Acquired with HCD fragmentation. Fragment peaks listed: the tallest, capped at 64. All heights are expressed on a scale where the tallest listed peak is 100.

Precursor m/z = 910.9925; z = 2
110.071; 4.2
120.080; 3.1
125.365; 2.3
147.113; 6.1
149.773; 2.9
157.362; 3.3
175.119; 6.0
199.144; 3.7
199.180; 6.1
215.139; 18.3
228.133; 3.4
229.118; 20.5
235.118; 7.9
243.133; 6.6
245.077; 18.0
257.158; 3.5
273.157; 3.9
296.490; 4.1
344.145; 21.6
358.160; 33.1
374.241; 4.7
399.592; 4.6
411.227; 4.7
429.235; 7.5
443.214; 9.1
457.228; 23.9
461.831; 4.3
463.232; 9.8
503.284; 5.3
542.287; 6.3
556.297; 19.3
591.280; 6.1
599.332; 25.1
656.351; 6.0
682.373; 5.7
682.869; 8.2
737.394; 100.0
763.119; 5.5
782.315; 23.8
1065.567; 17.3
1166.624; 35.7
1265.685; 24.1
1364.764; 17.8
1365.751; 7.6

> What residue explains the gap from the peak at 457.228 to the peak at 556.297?
Difference 99.069, in line with valine (V) (residue mass 99.068).

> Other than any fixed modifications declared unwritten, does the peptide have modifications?
No modifications to list.

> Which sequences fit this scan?
IDEVVVTNTIPHEVQK [very high, 99%]

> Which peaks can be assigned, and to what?
y6+ at 737.39; y10+ at 1166.62; b3+ at 358.16; y11+ at 1265.69; b4+ at 457.23; internal-DEV at 344.15; b2+ at 229.12; b5+ at 556.30; internal-TI at 215.14; internal-DE at 245.08; y12+ at 1364.76; y9+ at 1065.57; internal-PHEV at 463.23; internal-DEVV at 443.21; internal-PH at 235.12; a4+ at 429.24; y1+ at 147.11; y4+ at 503.28; y3+ at 374.24; imm H at 110.07; internal-VV at 199.14; internal-VQ at 228.13

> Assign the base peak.
The ion y6+ gives the peak at m/z 737.394; it corresponds to the last 6 residues (PHEVQK), charge 1+.